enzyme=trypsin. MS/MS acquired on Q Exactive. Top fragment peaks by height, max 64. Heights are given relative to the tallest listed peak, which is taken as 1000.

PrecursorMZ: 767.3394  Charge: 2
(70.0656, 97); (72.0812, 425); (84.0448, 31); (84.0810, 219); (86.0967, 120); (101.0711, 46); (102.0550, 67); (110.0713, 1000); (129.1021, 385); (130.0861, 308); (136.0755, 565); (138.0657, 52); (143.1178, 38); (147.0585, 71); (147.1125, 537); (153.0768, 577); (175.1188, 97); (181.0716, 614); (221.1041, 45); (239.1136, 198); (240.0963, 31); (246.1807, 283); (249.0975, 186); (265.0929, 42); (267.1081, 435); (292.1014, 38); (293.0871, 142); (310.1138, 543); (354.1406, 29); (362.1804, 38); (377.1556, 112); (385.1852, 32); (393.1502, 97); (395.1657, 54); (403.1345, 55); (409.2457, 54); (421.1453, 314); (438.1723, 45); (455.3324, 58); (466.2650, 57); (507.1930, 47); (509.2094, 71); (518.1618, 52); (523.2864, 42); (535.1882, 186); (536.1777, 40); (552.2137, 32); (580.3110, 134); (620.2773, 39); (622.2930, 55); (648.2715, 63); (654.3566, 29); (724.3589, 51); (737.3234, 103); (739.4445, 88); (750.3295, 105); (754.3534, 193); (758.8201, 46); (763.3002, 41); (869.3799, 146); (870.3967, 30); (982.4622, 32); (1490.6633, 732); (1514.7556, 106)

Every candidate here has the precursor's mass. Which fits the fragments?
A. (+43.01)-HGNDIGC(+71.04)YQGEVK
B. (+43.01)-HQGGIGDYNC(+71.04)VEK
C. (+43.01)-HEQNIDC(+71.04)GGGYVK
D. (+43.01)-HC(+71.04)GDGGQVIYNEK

Selected: C, (+43.01)-HEQNIDC(+71.04)GGGYVK. A count of matched b and y ions gives 4 for A, 2 for B, 13 for C and 2 for D.

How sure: 85%
Annotation: imm V 72.08, imm E-H2O 84.04, imm K-NH3 84.08, imm L/I 86.10, imm Q 101.07, imm E 102.06, imm H 110.07, y1-H2O 129.10, y1-NH3 130.09, imm Y 136.08, y1 147.11, a1 153.08, b1 181.07, y2 246.18, b2-H2O 292.10, b2 310.11, y3 409.25, b3-NH3 421.15, b3 438.17, y4 466.27, y5 523.29, b4-NH3 535.19, b4 552.21, y6 580.31, b5-NH3 648.27, y7-NH3 737.32, y7 754.35, precursor-NH3^2 758.82, b6-NH3 763.30, y8 869.38, y9 982.46